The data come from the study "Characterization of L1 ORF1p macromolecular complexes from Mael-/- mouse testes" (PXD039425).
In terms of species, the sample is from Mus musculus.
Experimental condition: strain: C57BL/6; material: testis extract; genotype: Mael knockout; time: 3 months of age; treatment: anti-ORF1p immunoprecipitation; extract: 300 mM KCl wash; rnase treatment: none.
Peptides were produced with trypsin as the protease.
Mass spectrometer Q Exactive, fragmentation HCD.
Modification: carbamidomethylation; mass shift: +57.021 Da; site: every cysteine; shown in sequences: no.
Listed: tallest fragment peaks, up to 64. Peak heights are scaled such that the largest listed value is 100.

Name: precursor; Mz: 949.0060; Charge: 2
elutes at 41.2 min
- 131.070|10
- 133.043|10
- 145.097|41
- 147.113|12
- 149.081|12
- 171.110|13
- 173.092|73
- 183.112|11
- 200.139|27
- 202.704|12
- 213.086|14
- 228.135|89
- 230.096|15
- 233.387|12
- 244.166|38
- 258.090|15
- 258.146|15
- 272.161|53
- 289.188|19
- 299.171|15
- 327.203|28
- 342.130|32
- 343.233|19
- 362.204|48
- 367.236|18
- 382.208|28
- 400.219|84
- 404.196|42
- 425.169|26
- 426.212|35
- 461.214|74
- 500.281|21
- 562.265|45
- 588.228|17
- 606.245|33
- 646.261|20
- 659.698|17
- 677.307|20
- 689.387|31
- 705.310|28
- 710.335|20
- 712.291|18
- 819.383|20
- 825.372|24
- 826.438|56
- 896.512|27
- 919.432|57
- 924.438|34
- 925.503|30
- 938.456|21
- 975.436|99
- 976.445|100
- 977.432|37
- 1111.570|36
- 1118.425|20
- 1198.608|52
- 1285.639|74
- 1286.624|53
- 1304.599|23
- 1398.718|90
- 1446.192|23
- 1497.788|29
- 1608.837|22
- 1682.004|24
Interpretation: TAVQVLSSGEVHDIVSQK
Estimated confidence: 99%
Other possibilities: none
Mods: none
Molecular formula: C81H137N23O29
Monoisotopic mass: 1895.9953 Da
Matched intensity: 40%
Cleavages seen: 12 of 17
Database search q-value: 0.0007
Observed mass: 1895.997 Da
Fragment assignments: 1398.718 -> y13; 400.219 -> b4; 1285.639 -> y12; 173.092 -> b2; 826.438 -> y7; 272.161 -> b3; 1198.608 -> y11; 362.204 -> y3; 145.097 -> a2; 244.166 -> a3; 1111.570 -> y10; 689.387 -> y6; 925.503 -> y8; 1497.788 -> y14; 327.203 -> internal VQV; 382.208 -> b4-H2O; 1608.837 -> y15-NH3; 299.171 -> internal AVQ; 258.146 -> y2-NH3; 147.113 -> y1